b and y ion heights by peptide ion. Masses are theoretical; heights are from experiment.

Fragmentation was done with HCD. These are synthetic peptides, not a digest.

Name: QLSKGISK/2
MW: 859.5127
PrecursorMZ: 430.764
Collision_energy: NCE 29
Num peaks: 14
147.1128 60 y1
234.1448 74 y2
242.1499 10 b2
310.1923 20 y6^2+
329.1819 2 b3
347.2289 6 y3
357.7109 7 b7^2+
366.7343 10 y7^2+
404.2504 59 y4
532.3453 19 y5
619.3774 100 y6
627.3824 3 b6
714.4145 13 b7
732.4614 16 y7

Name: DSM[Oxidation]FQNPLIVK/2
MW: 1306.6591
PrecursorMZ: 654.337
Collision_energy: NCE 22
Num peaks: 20
147.1128 44 y1
203.0663 3 b2
246.1812 95 y2
350.1017 55 b3
359.2653 30 y3
472.3493 3 y4
497.1701 18 b4
553.3074 83 y9^2+
569.4021 53 y5
596.8234 15 y10^2+
625.2286 20 b5
683.4450 72 y6
739.2715 21 b6
811.5036 69 y7
836.3243 3 b7
949.4084 17 b8
958.5720 100 y8
1062.4924 49 b9
1105.6074 5 y9
1161.5609 29 b10

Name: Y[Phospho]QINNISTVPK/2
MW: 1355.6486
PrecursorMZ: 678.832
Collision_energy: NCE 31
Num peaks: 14
147.1128 17 y1
244.1656 100 y2
343.2340 13 y3
372.0955 74 b2
444.2816 7 y4
485.1796 11 b3
531.3137 37 y5
599.2225 2 b4
644.3978 11 y6
713.2654 4 b5
758.4407 17 y7
826.3495 7 b6
872.4836 50 y8
985.5677 44 y9

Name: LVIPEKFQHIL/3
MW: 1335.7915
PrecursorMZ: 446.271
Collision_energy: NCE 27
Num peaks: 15
132.1019 4 y1
213.1598 35 b2
245.1860 8 y2
326.2438 2 b3
382.2449 3 y3
457.7584 2 y7^2+
506.2847 100 y8^2+
510.3035 1 y4
546.8137 2 b9^2+
562.8268 43 y9^2+
612.3610 4 y10^2+
657.3719 3 y5
785.4669 6 y6
914.5094 6 y7
1011.5622 12 y8

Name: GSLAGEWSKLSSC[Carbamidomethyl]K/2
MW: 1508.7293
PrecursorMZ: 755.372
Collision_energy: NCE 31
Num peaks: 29
145.0608 4 b2
147.1128 29 y1
258.1448 77 b3
307.1435 27 y2
329.1819 24 b4
386.2034 7 b5
394.1755 32 y3
481.2075 52 y4
498.2526 15 y8^2+
515.2460 11 b6
562.7739 9 y9^2+
591.2846 51 y10^2+
594.2916 39 y5
602.3038 3 b12^2+
626.8032 71 y11^2+
683.3452 51 y12^2+
722.3865 25 y6
726.8612 11 y13^2+
809.4186 66 y7
916.4523 4 b9
995.4979 71 y8
1029.5364 14 b10
1116.5684 10 b11
1124.5405 27 y9
1181.5619 100 y10
1203.6005 4 b12
1252.5990 49 y11
1363.6311 4 b13
1365.6831 5 y12

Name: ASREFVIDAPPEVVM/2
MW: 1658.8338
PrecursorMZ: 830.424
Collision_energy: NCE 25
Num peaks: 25
150.0583 5 y1
249.1267 23 y2
315.1775 1 b3
348.1952 2 y3
444.2201 1 b4
459.7376 1 b8^2+
495.2562 5 b9^2+
543.7825 11 b10^2+
574.2905 5 y5
591.2885 4 b5
592.3090 7 b11^2+
656.8303 45 b12^2+
671.3433 65 y6
690.3569 16 b6
706.3644 63 b13^2+
742.3804 7 y7
755.8986 28 b14^2+
803.4410 17 b7
857.4073 2 y8
918.4680 24 b8
970.4914 2 y9
989.5051 100 b9
1086.5579 7 b10
1312.6532 16 b12
1411.7216 19 b13

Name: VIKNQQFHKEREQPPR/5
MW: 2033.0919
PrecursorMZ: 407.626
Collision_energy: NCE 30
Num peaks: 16
369.2245 9 y3
391.7170 9 y6^2+
392.8793 10 y9^3+
441.9021 6 y10^3+
456.2383 62 y7^2+
484.5883 6 y11^3+
497.2831 5 y4
520.2858 41 y8^2+
565.2888 100 y13^3+
588.8152 42 y9^2+
607.9871 82 y14^3+
626.3256 4 y5
662.3495 27 y10^2+
726.3787 28 y11^2+
790.4080 11 y12^2+
847.4295 18 y13^2+

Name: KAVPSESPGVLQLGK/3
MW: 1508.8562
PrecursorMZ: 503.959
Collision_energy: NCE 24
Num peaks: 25
204.1343 4 y2
242.1499 1 b5^2+
279.6841 2 y5^2+
299.2078 9 b3
306.6712 1 b6^2+
317.2183 4 y3
350.1872 5 b7^2+
396.2605 2 b4
406.2554 100 y8^2+
427.2243 2 b9^2+
445.2769 6 y4
449.7715 14 y9^2+
476.7585 2 b10^2+
483.2926 3 b5
558.3610 16 y5
597.3299 2 b12^2+
606.3351 6 y12^2+
612.3351 25 b6
657.4294 5 y6
699.3672 29 b7
714.4509 16 y7
811.5036 22 y8
853.4414 6 b9
898.5356 2 y9
952.5098 3 b10